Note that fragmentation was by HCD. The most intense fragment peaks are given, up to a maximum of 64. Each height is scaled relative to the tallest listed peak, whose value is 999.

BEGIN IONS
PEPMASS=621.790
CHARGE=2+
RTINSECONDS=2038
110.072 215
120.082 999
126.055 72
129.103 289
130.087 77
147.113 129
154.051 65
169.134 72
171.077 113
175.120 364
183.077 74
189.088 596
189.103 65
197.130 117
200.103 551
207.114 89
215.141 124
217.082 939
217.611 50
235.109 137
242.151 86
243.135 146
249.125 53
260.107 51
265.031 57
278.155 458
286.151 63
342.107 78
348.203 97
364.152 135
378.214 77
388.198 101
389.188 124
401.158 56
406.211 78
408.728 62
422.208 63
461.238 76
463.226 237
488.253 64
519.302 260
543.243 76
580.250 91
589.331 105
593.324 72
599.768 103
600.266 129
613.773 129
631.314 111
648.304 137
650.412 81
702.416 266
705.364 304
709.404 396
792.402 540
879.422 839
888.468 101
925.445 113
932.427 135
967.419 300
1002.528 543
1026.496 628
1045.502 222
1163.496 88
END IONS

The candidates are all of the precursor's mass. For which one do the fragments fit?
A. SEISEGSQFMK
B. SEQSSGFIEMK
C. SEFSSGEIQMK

Pick C, SEFSSGEIQMK.

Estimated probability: 0.99
Assigned peaks:
147.113  y1
278.155  y2
406.211  y3
519.302  y4
705.364  y6
792.402  y7
879.422  y8
1026.496  y9
217.082  b2
364.152  b3
129.103  y1-18
130.087  y1-17
389.188  y3-17
631.314  y5-17
189.088  a2
207.114  int FS-28
215.141  int EI-28
235.109  int FS
242.151  int IQ
243.135  int EI
260.107  int QM
120.082  F immonium